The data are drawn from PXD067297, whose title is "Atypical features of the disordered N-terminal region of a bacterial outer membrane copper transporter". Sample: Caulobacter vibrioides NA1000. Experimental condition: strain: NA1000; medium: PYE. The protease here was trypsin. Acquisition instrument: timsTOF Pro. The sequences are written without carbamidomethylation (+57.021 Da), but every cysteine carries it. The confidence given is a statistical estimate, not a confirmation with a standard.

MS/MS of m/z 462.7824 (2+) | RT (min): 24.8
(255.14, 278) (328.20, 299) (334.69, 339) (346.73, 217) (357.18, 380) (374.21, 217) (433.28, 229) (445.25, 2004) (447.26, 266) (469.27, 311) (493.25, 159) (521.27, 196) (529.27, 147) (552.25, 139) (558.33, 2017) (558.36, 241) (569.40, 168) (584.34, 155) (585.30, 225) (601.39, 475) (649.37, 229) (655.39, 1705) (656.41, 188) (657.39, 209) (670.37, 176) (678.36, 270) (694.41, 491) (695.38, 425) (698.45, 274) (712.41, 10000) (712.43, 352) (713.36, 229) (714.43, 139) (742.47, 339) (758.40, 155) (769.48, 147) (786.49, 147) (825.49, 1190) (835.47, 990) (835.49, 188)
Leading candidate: VLGPIAQAR
Certainty: 0.99
Competing matches: none found
PTMs: none
Calculated mass: 923.5553 Da
Bonds covered: 6 of 8
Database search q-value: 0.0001
Protein match: Thiamine-phosphate synthase (thiE, A0A0H3CD41)
Location: 55-63
Neutral mass: 923.550 Da
Order not fixed by the main ion series: Q7-R9
Peak labels:
(255.14, 278)(?) (328.20, 299)(y6++) (334.69, 339)(?) (346.73, 217)(?) (357.18, 380)(?) (374.21, 217)(y3) (433.28, 229)(?) (445.25, 2004)(y4) (447.26, 266)(?) (469.27, 311)(?) (493.25, 159)(?) (521.27, 196)(?) (529.27, 147)(?) (552.25, 139)(?) (558.33, 2017)(y5) (558.36, 241)(?) (569.40, 168)(?) (584.34, 155)(?) (585.30, 225)(?) (601.39, 475)(?) (649.37, 229)(?) (655.39, 1705)(y6) (656.41, 188)(?) (657.39, 209)(?) (670.37, 176)(?) (678.36, 270)(?) (694.41, 491)(?) (695.38, 425)(y7-NH3) (698.45, 274)(?) (712.41, 10000)(y7) (712.43, 352)(?) (713.36, 229)(?) (714.43, 139)(?) (742.47, 339)(?) (758.40, 155)(?) (769.48, 147)(?) (786.49, 147)(?) (825.49, 1190)(y8) (835.47, 990)(?) (835.49, 188)(?)